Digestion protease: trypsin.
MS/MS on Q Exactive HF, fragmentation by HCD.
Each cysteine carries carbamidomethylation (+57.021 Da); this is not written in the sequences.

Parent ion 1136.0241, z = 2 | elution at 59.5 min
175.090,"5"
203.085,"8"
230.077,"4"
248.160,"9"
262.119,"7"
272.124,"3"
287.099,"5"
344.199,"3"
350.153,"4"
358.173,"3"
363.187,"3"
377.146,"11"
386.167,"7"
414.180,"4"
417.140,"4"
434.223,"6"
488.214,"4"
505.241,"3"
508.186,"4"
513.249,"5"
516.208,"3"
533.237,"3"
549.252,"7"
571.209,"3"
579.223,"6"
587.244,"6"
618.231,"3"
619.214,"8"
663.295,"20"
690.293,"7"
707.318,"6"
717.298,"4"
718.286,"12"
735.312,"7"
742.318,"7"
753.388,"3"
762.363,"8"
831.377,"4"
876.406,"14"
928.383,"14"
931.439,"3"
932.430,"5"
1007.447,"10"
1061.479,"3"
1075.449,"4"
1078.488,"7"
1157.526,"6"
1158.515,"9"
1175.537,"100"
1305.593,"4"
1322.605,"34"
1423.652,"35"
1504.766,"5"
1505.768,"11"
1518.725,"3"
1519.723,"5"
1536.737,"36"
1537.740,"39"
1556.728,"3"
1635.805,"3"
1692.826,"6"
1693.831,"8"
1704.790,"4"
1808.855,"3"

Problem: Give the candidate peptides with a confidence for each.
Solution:
1) AMFNDGVLTFPAMNVNDADTK [99%]

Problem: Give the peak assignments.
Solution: 248.160 y2, 363.187 y3, 434.223 y4, 549.252 y5, 663.295 y6, 762.363 y7, 876.406 y8, 1007.447 y9, 1078.488 y10, 1175.537 y11, 1322.605 y12, 1423.652 y13, 1536.737 y14, 1635.805 y15, 1692.826 y16, 203.085 b2, 350.153 b3, 579.223 b5, 735.312 b7, 1157.526 y11-18, 1158.515 y11-17, 1518.725 y14-18, 1519.723 y14-17, 618.231 b6-18, 619.214 b6-17, 717.298 b7-18, 718.286 b7-17, 831.377 b8-17, 931.439 b9-18, 1704.790 b16-18, 175.090 a2, 707.318 a7, 230.077 ND internal, 262.119 FN internal, 272.124 DGV internal, 287.099 NDG internal, 377.146 FND internal, 386.167 NDGV internal, 414.180 PAMN internal, 508.186 MFND internal, 513.249 PAMNV internal, 1537.740 y14 M+1, 1693.831 y16 M+1